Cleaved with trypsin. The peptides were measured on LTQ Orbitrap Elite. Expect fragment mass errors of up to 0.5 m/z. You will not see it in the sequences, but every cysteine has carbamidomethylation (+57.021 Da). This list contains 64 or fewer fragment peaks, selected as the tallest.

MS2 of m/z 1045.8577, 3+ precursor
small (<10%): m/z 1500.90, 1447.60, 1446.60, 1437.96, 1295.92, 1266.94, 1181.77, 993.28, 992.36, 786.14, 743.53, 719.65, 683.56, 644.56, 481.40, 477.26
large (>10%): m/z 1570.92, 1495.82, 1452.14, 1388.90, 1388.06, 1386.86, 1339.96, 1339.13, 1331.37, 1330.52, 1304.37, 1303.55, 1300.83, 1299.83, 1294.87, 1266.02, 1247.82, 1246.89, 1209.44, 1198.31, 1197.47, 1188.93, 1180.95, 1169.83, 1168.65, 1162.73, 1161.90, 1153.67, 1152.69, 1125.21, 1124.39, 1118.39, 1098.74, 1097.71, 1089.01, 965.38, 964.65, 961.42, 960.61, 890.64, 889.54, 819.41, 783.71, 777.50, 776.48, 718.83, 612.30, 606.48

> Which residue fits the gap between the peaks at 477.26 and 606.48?
It works out to 129.22, which fits glutamate (E) (residue mass 129.04).

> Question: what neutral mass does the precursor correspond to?
A neutral mass of 3134.551 Da follows from (m/z − 1.00728) × 3.

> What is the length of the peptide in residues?
31 residues.

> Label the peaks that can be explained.
  477.26 y4
  606.48 y5
  776.48 y7
  889.54 y8
  960.61 y9
  1097.71 y10
  1168.65 y11
  1299.83 y12
  1386.86 y13
  1570.92 y15
  786.14 y15++
  1118.39 y22++
  1161.90 y23++
  1197.47 y24++
  1246.89 y25++
  1303.55 y26++
  1446.60 y29++
  964.65 y29+++
  644.56 b6
  743.53 b7
  1152.69 b11
  683.56 b14++
  718.83 b15++
  783.71 b16++
  1124.39 b23++
  1180.95 b24++
  1209.44 b25++
  1266.02 b26++
  1330.52 b27++
  1388.06 b28++
  1452.14 b29++
  777.50 y7 M+1
  890.64 y8 M+1
  961.42 y9 M+1
  1098.74 y10 M+1
  1169.83 y11 M+1
  1300.83 y12 M+1

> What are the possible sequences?
* MISQALVASHNAAAAEALSMAHALGIEDQSK (firm, 99%)

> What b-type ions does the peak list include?
b6, b7, b11, b14, b15, b16, b23, b24, b25, b26, b27, b28 and b29.

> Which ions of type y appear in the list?
y4, y5, y7, y8, y9, y10, y11, y12, y13, y15, y22, y23, y24, y25, y26 and y29.

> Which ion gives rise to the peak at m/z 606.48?
The annotation at m/z 606.48 is y5, which stands for the last 5 residues (EDQSK), charge 1+.

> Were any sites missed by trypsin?
No missed cleavages.